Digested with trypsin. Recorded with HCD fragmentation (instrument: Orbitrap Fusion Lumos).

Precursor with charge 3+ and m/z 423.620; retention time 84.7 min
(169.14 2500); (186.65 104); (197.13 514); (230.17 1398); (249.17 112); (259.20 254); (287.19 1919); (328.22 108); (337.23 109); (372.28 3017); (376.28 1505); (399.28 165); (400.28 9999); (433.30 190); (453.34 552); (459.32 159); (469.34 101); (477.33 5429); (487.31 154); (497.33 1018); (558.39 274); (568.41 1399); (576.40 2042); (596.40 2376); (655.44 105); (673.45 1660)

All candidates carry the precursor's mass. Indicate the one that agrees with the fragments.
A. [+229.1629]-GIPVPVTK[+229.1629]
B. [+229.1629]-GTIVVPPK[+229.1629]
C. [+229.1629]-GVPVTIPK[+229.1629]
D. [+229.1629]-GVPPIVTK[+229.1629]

A, i.e. [+229.1629]-GIPVPVTK[+229.1629]. Matched ions (b and y): 9 for A, 2 for B, 2 for C and 4 for D.

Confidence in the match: 0.99
Ions assigned: internal-PV-CO (169.14), internal-PV (197.13), whole tag (230.17), a(1) (259.20), b(1) (287.19), y(4)-H2O²⁺ (328.22), y(4)²⁺ (337.23), a(2) (372.28), y(1) (376.28), b(2) (400.28), y(2)-H2O (459.32), a(3) (469.34), y(2) (477.33), b(3) (497.33), y(3)-H2O (558.39), a(4) (568.41), y(3) (576.40), b(4) (596.40), y(4)-H2O (655.44), y(4) (673.45)